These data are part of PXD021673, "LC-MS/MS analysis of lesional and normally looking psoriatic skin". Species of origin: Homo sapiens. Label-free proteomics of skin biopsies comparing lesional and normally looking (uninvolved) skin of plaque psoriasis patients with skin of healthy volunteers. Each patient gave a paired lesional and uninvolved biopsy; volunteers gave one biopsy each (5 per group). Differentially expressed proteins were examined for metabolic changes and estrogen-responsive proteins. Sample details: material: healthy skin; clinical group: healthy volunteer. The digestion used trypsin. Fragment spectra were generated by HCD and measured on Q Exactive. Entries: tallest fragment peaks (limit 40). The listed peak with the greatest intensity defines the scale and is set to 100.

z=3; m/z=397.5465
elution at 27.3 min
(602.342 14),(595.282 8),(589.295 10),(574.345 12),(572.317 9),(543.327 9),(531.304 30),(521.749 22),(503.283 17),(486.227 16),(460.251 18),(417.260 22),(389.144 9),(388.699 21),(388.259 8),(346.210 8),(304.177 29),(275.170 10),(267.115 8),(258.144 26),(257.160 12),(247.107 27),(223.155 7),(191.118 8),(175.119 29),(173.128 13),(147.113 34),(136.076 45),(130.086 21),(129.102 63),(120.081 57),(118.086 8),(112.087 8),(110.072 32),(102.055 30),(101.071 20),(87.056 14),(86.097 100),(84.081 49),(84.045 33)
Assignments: 84.045 = Imm-E-H2O, 84.081 = Imm-K-NH3, 86.097 = Imm-L/I, 87.056 = Imm-N, 101.071 = Imm-Q, 102.055 = Imm-E, 112.087 = Imm-R-NH3, 120.081 = Imm-F, 129.102 = y1-H2O, 130.086 = y1-NH3, 147.113 = y1, 257.160 = y2-H2O, 258.144 = y2-NH3, 275.170 = y2, 304.177 = b2, 346.210 = y3, 417.260 = b3, 460.251 = y4, 531.304 = b4, 574.345 = a5, 589.295 = y5, 602.342 = b5
Putative peptide: RFLNAENAQK, probability 99%
Mass error: -2.3 ppm; Explained intensity: 68%; Backbone bonds with an ion: 8 of 9; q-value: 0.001; Protein: Ran-specific GTPase-activating protein (RANBP1, P43487); Species: Homo sapiens; Peptide ends: one end was not made by the enzyme